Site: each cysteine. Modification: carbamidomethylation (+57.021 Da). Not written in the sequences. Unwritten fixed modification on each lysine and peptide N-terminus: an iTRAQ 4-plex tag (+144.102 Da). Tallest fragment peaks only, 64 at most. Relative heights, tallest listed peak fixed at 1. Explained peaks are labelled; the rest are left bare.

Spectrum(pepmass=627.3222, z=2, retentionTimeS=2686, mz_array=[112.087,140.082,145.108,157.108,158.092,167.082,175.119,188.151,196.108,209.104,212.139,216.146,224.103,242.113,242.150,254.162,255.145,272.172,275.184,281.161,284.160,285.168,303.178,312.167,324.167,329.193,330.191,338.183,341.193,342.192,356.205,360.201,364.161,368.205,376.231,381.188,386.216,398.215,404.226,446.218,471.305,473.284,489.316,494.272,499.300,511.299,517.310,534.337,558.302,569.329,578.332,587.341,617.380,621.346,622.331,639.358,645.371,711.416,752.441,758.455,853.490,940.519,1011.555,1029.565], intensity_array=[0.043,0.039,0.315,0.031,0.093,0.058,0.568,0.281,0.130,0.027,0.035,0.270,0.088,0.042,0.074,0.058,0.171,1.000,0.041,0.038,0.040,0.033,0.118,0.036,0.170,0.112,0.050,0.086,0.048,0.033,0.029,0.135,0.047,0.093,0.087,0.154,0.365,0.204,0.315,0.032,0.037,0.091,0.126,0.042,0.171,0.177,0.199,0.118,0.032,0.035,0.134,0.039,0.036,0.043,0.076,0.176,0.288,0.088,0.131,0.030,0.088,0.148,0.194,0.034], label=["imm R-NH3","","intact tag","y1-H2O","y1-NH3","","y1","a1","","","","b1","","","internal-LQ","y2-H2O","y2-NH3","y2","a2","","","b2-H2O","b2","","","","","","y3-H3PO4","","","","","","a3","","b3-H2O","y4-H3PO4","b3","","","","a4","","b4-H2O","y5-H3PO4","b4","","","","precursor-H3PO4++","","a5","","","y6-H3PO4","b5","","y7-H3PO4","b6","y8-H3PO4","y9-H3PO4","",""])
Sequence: ASTLQLGS(ph)PR
Reliability: almost certain
Elemental formula: C47[13C]3H89N15[15N]O19P
Precursor mass error: -0.0 ppm
Bonds covered: 8 of 9
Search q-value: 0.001
Protein match: FAST kinase domain-containing protein 5, mitochondrial (FASTKD5, Q7L8L6)
Protein positions: 88-97
Species: Homo sapiens
Measured neutral mass: 1252.630 Da
Residues the ladder does not order: G7-S8

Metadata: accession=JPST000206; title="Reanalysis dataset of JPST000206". The sample was prepared from Homo sapiens. Quantitative phosphoproteomics comparing a metastatic clone of the colorectal cancer cell line HCT116 with its non-metastatic parent clone. The protease used was trypsin. The instrument in this experiment was LTQ Orbitrap Velos.